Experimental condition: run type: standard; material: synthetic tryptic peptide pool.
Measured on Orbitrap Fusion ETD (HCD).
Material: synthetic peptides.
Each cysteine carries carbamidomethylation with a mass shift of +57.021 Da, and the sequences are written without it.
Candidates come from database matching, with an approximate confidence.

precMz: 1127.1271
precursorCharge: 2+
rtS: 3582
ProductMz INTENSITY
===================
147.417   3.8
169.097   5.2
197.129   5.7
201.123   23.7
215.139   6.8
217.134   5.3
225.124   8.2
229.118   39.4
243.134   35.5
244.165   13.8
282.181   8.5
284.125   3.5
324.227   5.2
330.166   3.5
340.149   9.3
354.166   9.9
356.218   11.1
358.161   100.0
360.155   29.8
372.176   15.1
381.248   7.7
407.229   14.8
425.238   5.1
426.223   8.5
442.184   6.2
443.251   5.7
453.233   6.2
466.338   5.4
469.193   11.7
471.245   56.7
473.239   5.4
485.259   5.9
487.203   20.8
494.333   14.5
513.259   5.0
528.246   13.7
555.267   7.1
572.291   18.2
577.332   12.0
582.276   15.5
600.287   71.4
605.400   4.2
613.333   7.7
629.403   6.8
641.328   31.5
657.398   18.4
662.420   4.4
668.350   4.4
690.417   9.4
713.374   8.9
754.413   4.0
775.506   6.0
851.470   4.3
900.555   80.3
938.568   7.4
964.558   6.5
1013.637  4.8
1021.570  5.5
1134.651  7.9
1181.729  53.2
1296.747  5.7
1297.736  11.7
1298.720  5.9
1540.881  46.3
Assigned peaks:
* 358.161 = b3
* 900.555 = y8
* 600.287 = b5
* 471.245 = b4
* 1181.729 = y11
* 1540.881 = y14
* 229.118 = b2
* 243.134 = internal LE
* 641.328 = internal PFDPAI
* 360.155 = internal PFD
* 201.123 = a2
* 657.398 = internal PLLGIY
* 572.291 = a5
* 582.276 = b5-H2O
* 372.176 = internal ELE
* 407.229 = y3
* 494.333 = internal PLLGI
* 244.165 = y2
* 528.246 = internal PFDPA
* 577.332 = y5
* 356.218 = internal LEL
* 354.166 = internal ELE-H2O
* 690.417 = y6
* 340.149 = b3-H2O
* 713.374 = b6
* 282.181 = internal PAI
* 225.124 = internal LE-H2O
* 381.248 = internal PLLG
* 215.139 = internal LE-CO
* 453.233 = b4-H2O
* 485.259 = internal LELE
* 443.251 = a4
* 1296.747 = y12
* 473.239 = internal IPFD
* 169.097 = internal PA
* 324.227 = internal IPL
* 1013.637 = y9
* 605.400 = internal PAIPLL
* 284.125 = internal DPA
* 330.166 = a3
Sequences that fit:
1. DLELEIPFDPAIPLLGIYPK (99%)
Elemental formula: C109H169N21O30 | Mass error: +2.3 ppm | Intensity explained: 83% | Precursor neutral mass: 2252.240 Da | Order taken from the database: D1-L2, P7-F8, P10-A11, P13-L14, G16-I17, P19-K20